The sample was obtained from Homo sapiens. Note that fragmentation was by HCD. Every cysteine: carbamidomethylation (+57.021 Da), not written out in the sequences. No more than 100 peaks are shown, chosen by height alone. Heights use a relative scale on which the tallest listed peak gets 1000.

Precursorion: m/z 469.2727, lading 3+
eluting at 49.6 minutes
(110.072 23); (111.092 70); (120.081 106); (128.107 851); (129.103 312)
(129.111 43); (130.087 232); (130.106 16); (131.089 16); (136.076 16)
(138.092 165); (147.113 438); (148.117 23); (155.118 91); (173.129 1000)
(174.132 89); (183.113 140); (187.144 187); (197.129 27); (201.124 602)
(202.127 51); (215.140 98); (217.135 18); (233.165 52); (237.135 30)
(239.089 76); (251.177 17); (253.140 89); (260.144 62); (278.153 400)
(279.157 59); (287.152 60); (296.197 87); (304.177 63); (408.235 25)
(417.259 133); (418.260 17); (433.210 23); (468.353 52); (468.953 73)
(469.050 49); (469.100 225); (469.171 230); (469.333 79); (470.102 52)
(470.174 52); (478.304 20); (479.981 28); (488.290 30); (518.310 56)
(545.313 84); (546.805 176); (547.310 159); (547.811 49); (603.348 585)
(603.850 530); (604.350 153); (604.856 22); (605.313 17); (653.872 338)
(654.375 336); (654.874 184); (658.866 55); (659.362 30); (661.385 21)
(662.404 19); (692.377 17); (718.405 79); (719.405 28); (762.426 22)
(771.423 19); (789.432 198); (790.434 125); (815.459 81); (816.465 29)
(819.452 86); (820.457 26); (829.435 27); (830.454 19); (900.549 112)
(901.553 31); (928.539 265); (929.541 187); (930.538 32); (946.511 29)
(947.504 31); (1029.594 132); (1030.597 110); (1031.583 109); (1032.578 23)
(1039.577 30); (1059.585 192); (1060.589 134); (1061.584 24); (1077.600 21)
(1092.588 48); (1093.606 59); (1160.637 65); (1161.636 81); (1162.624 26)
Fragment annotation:
ion	m/z
a(2)	173.13
b(2)	201.12
y(10)^2	603.35
y(10)^2 isotope	603.85
y(1)	147.11
y(2)	278.15
y(11)^2	653.87
y(11)^2 isotope	654.38
y(1)-H2O	129.10
y(1)-NH3	130.09
y(7)	789.43
TL-CO internal	187.14
y(11)^2 2nd isotope	654.87
y(9)^2	546.81
y(9)^2 isotope	547.31
y(10)^2 2nd isotope	604.35
b(2)-H2O	183.11
LFR internal	417.26
y(7) isotope	790.43
immonium F	120.08
TL internal	215.14
a(2) isotope	174.13
b(3)-H2O	296.20
y(5)	545.31
FR internal	304.18
y(2)-H2O	260.14
y(2) isotope	279.16
TLFR internal	518.31
b(2) isotope	202.13
y(9)^2 2nd isotope	547.81
y(4)	488.29
TL-H2O internal	197.13
y(1) isotope	148.12
y(10)^2 3rd isotope	604.86
y(6)	692.38
LFR internal isotope	418.26
y(1)-NH3 isotope	131.09
y(1)-H2O isotope	130.11
Match: VTLFRPFGPLMK, probability 0.99
Mods: none
Elemental formula: C68H108N16O14S
Error: +0.8 ppm
Share of listed intensity explained: 60%
Protein match: Chondroitin sulfate N-acetylgalactosaminyltransferase 2 (CSGALNACT2, Q8N6G5)
Protein's organism: Homo sapiens
Neutral mass: 1404.796 Da
Order not fixed by the main ion series: F4-R5, P9-L10